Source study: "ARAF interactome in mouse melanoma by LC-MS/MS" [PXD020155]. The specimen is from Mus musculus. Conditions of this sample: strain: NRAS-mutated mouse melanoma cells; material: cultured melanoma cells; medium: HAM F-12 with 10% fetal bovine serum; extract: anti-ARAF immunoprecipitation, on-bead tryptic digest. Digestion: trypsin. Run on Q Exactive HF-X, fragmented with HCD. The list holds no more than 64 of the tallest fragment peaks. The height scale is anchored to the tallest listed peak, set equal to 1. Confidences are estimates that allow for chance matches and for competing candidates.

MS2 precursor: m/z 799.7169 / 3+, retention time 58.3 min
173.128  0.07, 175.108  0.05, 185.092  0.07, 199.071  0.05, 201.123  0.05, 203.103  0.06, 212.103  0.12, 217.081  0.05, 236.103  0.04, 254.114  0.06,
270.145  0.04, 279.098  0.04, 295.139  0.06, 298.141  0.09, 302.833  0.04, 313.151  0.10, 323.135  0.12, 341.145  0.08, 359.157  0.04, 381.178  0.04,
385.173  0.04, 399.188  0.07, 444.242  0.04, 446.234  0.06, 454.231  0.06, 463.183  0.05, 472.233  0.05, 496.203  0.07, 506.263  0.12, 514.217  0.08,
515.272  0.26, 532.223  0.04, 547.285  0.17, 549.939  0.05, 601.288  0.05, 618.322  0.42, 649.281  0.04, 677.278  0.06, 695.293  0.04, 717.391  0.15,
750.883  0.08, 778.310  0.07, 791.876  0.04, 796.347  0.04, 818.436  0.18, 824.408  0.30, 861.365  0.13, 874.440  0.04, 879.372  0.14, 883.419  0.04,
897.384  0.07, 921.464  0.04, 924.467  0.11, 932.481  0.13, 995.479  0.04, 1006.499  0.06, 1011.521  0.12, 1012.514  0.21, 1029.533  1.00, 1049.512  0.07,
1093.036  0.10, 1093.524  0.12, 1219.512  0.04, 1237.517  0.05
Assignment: ESVTDYTTPSSSLPNTVATNNAK 99%
Modifications: none; Share of listed intensity explained: 69%; Backbone bonds with an ion: 12 of 22; Residues the ladder does not order: E1-S2, V3-D5, P9-L13, N20-K23
Assignments: 175.108 (int(TT-CO)); 185.092 (int(PS)); 199.071 (b2-H2O); 201.123 (y2-NH3); 203.103 (int(TT)); 212.103 (int(PN)); 217.081 (b2); 279.098 (int(DY)); 295.139 (int(PNT-H2O)); 298.141 (b3-H2O); 313.151 (int(PNT)); 359.157 (int(PSSS)); 399.188 (b4-H2O); 446.234 (y4); 506.263 (y10-H2O 2+); 514.217 (b5-H2O); 515.272 (y10 2+); 532.223 (b5); 547.285 (y5); 601.288 (y6-NH3); 618.322 (y6); 677.278 (b6-H2O); 695.293 (b6); 717.391 (y7); 750.883 (y15 2+); 796.347 (b7); 818.436 (y8); 879.372 (b8-H2O); 897.384 (b8); 924.467 (y18-H2O 2+); 932.481 (y9); 1011.521 (y10-H2O); 1012.514 (y10-NH3); 1029.533 (y10); 1237.517 (b12-H2O)